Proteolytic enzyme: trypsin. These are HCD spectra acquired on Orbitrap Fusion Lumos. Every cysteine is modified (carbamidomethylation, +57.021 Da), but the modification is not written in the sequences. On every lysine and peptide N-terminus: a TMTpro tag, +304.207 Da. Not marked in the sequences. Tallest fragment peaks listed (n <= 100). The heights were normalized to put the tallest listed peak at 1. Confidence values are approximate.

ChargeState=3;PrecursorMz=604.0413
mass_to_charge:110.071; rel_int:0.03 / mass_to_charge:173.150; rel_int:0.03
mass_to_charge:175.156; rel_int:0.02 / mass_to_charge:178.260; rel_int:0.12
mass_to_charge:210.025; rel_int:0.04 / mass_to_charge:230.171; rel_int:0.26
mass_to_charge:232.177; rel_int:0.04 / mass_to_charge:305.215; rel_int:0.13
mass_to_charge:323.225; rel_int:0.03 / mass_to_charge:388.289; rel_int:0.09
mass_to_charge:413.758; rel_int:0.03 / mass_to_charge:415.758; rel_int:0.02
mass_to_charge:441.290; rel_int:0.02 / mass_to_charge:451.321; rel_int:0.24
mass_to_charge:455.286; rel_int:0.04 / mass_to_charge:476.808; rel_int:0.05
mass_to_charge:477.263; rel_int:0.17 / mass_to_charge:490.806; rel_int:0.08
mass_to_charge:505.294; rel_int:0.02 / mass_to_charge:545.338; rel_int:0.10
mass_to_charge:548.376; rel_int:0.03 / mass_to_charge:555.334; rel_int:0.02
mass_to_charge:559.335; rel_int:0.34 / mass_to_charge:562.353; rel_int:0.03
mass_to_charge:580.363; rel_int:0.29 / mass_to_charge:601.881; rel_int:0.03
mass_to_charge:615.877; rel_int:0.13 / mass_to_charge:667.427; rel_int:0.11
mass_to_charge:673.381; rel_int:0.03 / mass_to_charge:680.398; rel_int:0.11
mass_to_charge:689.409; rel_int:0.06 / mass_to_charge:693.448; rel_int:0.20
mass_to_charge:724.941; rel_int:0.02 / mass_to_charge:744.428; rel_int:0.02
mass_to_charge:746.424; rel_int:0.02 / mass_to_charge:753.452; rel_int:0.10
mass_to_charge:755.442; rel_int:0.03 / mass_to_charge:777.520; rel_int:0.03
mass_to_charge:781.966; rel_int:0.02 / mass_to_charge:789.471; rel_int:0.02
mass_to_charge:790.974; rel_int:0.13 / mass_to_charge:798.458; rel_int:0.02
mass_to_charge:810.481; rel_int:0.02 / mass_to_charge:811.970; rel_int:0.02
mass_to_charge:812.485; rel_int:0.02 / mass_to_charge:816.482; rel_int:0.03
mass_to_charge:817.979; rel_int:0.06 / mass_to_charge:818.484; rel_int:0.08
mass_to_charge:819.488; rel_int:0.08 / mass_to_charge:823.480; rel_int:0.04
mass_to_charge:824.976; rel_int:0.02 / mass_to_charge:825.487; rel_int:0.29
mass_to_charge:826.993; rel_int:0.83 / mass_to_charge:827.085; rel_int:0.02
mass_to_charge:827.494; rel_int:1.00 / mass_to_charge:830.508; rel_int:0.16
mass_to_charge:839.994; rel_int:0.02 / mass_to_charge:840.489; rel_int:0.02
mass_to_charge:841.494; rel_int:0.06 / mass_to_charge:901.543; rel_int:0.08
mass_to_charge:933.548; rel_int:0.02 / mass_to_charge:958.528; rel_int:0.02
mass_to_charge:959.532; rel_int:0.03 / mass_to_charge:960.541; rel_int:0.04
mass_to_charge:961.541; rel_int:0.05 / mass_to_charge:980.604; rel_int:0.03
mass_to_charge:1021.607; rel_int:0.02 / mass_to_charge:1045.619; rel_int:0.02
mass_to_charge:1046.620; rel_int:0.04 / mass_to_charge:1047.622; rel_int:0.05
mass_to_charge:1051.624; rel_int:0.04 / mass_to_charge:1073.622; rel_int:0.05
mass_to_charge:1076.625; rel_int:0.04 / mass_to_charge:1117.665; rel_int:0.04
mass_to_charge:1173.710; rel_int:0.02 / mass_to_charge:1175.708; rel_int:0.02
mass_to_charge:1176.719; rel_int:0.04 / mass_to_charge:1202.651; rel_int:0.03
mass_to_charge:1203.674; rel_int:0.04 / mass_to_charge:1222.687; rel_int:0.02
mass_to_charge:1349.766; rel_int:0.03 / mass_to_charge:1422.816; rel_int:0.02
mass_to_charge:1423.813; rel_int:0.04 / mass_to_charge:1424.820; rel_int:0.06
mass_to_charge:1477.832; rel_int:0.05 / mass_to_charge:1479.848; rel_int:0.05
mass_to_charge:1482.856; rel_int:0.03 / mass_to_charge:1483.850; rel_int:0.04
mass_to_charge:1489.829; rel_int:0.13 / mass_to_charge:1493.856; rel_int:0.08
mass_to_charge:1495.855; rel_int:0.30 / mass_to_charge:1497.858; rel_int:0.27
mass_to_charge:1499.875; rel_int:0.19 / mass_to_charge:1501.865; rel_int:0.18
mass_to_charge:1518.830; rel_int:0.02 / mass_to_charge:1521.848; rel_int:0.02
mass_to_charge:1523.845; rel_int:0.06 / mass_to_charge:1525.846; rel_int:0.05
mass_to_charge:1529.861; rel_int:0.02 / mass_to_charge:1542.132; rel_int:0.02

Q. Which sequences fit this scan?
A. GDKAHIEK
Confidence: near certain
Other possibilities: none in contention

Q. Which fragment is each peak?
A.
| m/z | ion |
|---|---|
| 559.335 | b5 2+ |
| 580.363 | y2 |
| 451.321 | y1 |
| 693.448 | y3 |
| 477.263 | b2 |
| 830.508 | y4 |
| 615.877 | b6 2+ |
| 305.215 | tag ion |
| 680.398 | b7 2+ |
| 667.427 | y6 2+ |
| 490.806 | b4 2+ |
| 901.543 | y5 |
| 1117.665 | b5 |
| 455.286 | b3 2+ |
| 110.071 | H immonium |
| 980.604 | b4 |
| 562.353 | y2-H2O |
| 724.941 | y7 2+ |
| 415.758 | y4 2+ |

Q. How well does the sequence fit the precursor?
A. The expected m/z is 604.0383, making the error +5.0 ppm.